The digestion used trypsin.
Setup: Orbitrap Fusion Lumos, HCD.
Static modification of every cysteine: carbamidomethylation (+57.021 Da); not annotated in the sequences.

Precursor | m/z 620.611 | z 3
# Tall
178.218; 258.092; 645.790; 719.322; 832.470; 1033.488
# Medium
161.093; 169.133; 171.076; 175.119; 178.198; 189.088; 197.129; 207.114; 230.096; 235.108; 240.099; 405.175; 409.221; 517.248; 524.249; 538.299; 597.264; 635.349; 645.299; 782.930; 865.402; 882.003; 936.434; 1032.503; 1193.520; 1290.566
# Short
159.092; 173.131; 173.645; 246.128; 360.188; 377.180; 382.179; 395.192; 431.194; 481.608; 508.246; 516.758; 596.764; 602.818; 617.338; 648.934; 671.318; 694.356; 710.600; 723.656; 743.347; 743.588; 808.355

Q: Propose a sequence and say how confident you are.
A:
  STSFFPCPAGHFN(+0.98)SFR (high)

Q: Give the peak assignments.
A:
1033.49: y9
645.79: y11++
258.09: int. PC
719.32: y12++
517.25: y9++
230.10: int. PC-CO
1290.57: y11
207.11: int. SF-CO
597.26: y10++
235.11: int. SF
171.08: b2-H2O
161.09: a2
865.40: y7
189.09: b2
405.18: b4-H2O
175.12: y1
409.22: y3
524.25: y4
1193.52: y10
936.43: y8
671.32: y5
382.18: int. SFF
508.25: y9-H2O++